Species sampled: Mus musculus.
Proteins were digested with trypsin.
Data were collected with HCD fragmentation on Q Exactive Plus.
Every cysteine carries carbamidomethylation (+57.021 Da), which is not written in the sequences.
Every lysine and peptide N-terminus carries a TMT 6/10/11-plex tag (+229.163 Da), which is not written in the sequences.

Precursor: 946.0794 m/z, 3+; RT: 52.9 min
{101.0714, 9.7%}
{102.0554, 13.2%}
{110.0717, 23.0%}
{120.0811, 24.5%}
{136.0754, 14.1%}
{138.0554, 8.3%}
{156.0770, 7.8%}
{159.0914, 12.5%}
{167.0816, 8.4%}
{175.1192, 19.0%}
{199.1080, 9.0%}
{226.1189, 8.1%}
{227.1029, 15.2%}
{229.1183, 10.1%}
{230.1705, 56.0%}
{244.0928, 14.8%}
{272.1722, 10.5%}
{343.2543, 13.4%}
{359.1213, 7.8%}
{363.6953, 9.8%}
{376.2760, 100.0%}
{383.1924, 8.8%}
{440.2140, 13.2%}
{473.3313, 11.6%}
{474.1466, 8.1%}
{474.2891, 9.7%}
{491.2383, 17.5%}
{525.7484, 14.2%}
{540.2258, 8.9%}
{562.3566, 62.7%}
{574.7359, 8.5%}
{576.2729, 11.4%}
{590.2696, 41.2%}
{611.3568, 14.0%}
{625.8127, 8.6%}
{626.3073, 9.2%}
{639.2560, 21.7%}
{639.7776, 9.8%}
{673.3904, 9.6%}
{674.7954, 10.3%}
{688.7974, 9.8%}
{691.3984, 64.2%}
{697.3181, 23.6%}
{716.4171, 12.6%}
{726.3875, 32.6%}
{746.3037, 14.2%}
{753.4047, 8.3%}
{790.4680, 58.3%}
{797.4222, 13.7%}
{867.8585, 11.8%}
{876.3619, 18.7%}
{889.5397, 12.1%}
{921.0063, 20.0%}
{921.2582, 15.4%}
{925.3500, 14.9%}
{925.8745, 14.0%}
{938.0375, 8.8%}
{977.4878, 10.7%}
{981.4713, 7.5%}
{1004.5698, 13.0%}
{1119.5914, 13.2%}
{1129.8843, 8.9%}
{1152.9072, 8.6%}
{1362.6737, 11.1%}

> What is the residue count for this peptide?
Residues: 19.

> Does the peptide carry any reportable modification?
Yes, record phosphorylation on S6 and phosphorylation on S8.

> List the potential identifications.
LMHDAS[Phospho]DS[Phospho]EVDQDDVVEWK, confident

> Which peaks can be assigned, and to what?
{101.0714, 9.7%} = imm. Q
{102.0554, 13.2%} = imm. E
{110.0717, 23.0%} = imm. H
{120.0811, 24.5%} = ?
{136.0754, 14.1%} = ?
{138.0554, 8.3%} = ?
{156.0770, 7.8%} = ?
{159.0914, 12.5%} = imm. W
{167.0816, 8.4%} = ?
{175.1192, 19.0%} = ?
{199.1080, 9.0%} = ?
{226.1189, 8.1%} = ?
{227.1029, 15.2%} = ?
{229.1183, 10.1%} = internal EV
{230.1705, 56.0%} = whole tag
{244.0928, 14.8%} = internal DQ
{272.1722, 10.5%} = ?
{343.2543, 13.4%} = b1
{359.1213, 7.8%} = internal DQD
{363.6953, 9.8%} = b4²⁺
{376.2760, 100.0%} = y1
{383.1924, 8.8%} = ?
{440.2140, 13.2%} = ?
{473.3313, 11.6%} = ?
{474.1466, 8.1%} = internal DQDD
{474.2891, 9.7%} = b2
{491.2383, 17.5%} = b7-H3PO4²⁺
{525.7484, 14.2%} = ?
{540.2258, 8.9%} = b7²⁺
{562.3566, 62.7%} = y2
{574.7359, 8.5%} = b8-H3PO4²⁺
{576.2729, 11.4%} = ?
{590.2696, 41.2%} = ?
{611.3568, 14.0%} = b3
{625.8127, 8.6%} = ?
{626.3073, 9.2%} = ?
{639.2560, 21.7%} = b9-H3PO4²⁺
{639.7776, 9.8%} = ?
{673.3904, 9.6%} = y3-H2O
{674.7954, 10.3%} = ?
{688.7974, 9.8%} = b10-H3PO4²⁺
{691.3984, 64.2%} = y3
{697.3181, 23.6%} = ?
{716.4171, 12.6%} = ?
{726.3875, 32.6%} = b4
{746.3037, 14.2%} = b11-H3PO4²⁺
{753.4047, 8.3%} = ?
{790.4680, 58.3%} = y4
{797.4222, 13.7%} = b5
{867.8585, 11.8%} = b13-H3PO4²⁺
{876.3619, 18.7%} = ?
{889.5397, 12.1%} = y5
{921.0063, 20.0%} = ?
{921.2582, 15.4%} = ?
{925.3500, 14.9%} = b14-H3PO4²⁺
{925.8745, 14.0%} = ?
{938.0375, 8.8%} = ?
{977.4878, 10.7%} = ?
{981.4713, 7.5%} = b7-H3PO4
{1004.5698, 13.0%} = y6
{1119.5914, 13.2%} = y7
{1129.8843, 8.9%} = ?
{1152.9072, 8.6%} = ?
{1362.6737, 11.1%} = y9